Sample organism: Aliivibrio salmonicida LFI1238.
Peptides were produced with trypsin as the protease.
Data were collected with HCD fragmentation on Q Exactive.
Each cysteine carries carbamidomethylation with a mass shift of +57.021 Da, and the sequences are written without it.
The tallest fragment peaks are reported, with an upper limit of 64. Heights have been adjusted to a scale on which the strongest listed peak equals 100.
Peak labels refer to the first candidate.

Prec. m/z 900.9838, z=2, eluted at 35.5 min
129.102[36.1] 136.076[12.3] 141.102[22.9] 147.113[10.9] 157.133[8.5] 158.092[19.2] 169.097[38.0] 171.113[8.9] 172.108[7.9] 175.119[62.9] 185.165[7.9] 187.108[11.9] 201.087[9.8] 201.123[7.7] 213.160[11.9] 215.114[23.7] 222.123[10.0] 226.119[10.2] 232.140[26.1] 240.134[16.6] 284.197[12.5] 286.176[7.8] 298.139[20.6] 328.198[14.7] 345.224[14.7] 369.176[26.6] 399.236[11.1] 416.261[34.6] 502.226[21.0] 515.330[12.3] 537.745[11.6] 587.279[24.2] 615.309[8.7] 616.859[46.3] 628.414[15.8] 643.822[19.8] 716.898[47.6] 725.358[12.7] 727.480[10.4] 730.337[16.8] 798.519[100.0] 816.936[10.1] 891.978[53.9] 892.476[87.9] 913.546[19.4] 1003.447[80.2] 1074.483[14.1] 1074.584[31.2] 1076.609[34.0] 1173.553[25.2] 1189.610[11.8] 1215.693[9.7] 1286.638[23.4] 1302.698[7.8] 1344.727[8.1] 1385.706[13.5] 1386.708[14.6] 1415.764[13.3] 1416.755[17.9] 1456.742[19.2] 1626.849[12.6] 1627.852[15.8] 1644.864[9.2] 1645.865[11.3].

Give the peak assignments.
y1 +R (175.119), y2 +G (232.140), y3 +I (345.224), y4 +A (416.261), y5 +V (515.330), y6 +L (628.414), y7 +V (727.480), y8 +A (798.519), y9 +D (913.546), y10 +Y (1076.609), y11^2 +R (616.859), y13^2 +AE (716.898), y15^2 +AE (816.936), b2 +AP (169.097), b3 +A (240.134), b4 +E (369.176), b7 +AER (725.358), b9 +YD (1003.447), b9^2 (502.226), b10 +A (1074.483), b10^2 (537.745), b11 +V (1173.553), b11^2 (587.279), b12 +L (1286.638), b12^2 (643.822), b13 +V (1385.706), b14 +A (1456.742), b16 +IG (1626.849), y1-NH3 (158.092), y2-NH3 (215.114), y3-NH3 (328.198), y4-NH3 (399.236), y11-NH3 (1215.693), y12-NH3 (1344.727), y13-NH3 (1415.764), b3-H2O (222.123), a2 (141.102), parent-H2O^2 (891.978), parent-NH3^2 (892.476), internal AV (171.113), internal VL-CO (185.165), internal AE (201.087), internal VL (213.160), internal AVL (284.197), internal PAE (298.139), imm(Y) (136.076), b13 M+1 (1386.708), b16 M+1 (1627.852)

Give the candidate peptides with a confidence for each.
1. APAEAERYDAVLVAIGR - 99%

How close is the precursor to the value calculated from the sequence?
Against the calculated m/z of 900.9838, the error is 0.0 ppm.

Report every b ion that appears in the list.
b2, b3, b4, b7, b9, b10, b11, b12, b13, b14 and b16.

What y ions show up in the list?
y1, y2, y3, y4, y5, y6, y7, y8, y9, y10, y11, y13 and y15.